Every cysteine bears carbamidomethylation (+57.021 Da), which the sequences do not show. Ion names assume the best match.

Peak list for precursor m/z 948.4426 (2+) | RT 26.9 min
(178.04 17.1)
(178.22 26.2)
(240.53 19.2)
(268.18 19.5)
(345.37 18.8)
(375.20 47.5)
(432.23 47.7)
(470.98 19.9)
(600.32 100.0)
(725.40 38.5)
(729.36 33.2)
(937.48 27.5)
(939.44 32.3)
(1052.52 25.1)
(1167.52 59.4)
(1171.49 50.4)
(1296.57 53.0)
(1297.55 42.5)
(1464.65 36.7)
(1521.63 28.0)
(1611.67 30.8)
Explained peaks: y3 +PMK (375.20), y4 +G (432.23), y6 +PA (600.32), y7 +E (729.36), y11 (1171.49), y15 (1611.67), b6 (725.40), b8 +PD (937.48), b9 +D (1052.52), b10 +D (1167.52), b11 +E (1296.57), b13 +PA (1464.65), b2-NH3 (268.18), prec-H2O++ (939.44)
Proposed sequence: KRPDEVPDDDEPAGPMK [secure]
Chemical formula: C79H126N22O30S
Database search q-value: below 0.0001
Species: Homo sapiens
Stretches of unproven order: K1-R2, P3-V6, P7-D8, P12-A13, P15-K17

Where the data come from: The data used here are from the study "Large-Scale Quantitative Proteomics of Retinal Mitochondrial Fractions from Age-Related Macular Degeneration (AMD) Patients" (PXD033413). Sample: Homo sapiens. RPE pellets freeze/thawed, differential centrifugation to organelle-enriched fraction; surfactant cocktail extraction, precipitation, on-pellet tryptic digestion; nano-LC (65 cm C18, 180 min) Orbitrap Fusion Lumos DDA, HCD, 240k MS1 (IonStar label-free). Experimental condition: material: retinal pigment epithelium, organelle-enriched fraction; clinical group: early AMD (Minnesota Grading System stage 2). Proteolysis: trypsin. The data come from Orbitrap Fusion Lumos.